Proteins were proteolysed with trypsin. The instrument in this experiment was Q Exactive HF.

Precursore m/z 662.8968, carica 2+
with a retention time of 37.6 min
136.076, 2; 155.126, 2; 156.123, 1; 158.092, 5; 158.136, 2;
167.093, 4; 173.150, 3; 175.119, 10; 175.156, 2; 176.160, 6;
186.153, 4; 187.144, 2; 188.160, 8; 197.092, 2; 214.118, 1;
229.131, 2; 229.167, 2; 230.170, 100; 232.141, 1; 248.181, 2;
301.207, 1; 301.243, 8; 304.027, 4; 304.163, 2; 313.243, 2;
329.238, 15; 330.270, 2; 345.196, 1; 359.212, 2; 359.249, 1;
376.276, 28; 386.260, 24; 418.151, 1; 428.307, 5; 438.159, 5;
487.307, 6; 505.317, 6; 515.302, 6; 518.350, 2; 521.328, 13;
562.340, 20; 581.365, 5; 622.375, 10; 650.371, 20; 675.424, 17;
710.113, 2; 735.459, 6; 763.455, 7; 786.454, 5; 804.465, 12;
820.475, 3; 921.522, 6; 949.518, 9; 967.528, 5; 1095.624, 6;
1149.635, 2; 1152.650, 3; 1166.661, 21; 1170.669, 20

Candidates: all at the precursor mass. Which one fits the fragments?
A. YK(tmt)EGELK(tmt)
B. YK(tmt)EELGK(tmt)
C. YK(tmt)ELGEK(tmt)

C, namely YK(tmt)ELGEK(tmt).

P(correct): 0.99
Fragment ions:
230.170	intact tag
376.276	y1
562.340	y3
650.371	b3
675.424	y4
521.328	b2
804.465	y5
622.375	a3
949.518	b6
763.455	b4
735.459	a4
505.317	y2
487.307	y2-H2O
921.522	a6
581.365	y6^2+
786.454	y5-H2O
820.475	b5
136.076	immonium Y
359.249	y1-NH3